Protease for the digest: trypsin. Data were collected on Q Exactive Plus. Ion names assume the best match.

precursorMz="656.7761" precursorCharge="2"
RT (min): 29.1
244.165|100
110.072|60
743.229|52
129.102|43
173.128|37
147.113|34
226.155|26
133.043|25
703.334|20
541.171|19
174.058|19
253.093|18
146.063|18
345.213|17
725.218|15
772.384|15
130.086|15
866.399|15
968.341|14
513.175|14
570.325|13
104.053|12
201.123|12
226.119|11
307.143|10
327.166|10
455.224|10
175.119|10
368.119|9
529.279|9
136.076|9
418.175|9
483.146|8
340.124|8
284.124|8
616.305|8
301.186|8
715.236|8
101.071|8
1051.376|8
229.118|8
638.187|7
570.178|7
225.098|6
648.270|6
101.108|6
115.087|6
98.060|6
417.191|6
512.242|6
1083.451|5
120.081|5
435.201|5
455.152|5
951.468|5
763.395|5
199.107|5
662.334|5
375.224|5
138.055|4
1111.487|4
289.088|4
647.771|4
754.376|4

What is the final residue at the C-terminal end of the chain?
K, lysine.

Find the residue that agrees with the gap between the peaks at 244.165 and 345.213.
Taking the difference yields 101.048, in agreement with threonine (T), residue mass 101.048.

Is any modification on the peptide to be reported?
Reportable modification: yes; acetylation on the N-terminus.

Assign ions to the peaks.
147.11	y1 +K
244.17	y2 +P
345.21	y3 +T
570.33	y5 +PQ
772.38	y7 +DS
455.22	y8²⁺ +H
174.06	b1 +(ac)-M
289.09	b2 +D
541.17	b4 +DH
743.23	b6 +DS
968.34	b8 +PQ
129.10	y1-H2O
130.09	y1-NH3
226.16	y2-H2O
754.38	y7-H2O
638.19	b5-H2O
725.22	b6-H2O
1051.38	b9-H2O
146.06	a1
513.18	a4
715.24	a6
647.77	p-H2O²⁺
199.11	int(TP)
225.10	int(DH-CO)
226.12	int(PQ)
253.09	int(DH)
327.17	int(PQT)
340.12	int(HDS)
368.12	int(DDH)
455.15	int(DHDS)
483.15	int(DDHD)
101.07	Q immonium
101.11	K immonium
104.05	M immonium
110.07	H immonium
648.27	p-H2O²⁺ isotope

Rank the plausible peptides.
(ac)-MDDHDSPQTPK (near certain, 99%)

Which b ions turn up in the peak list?
b1, b2, b4, b6 and b8.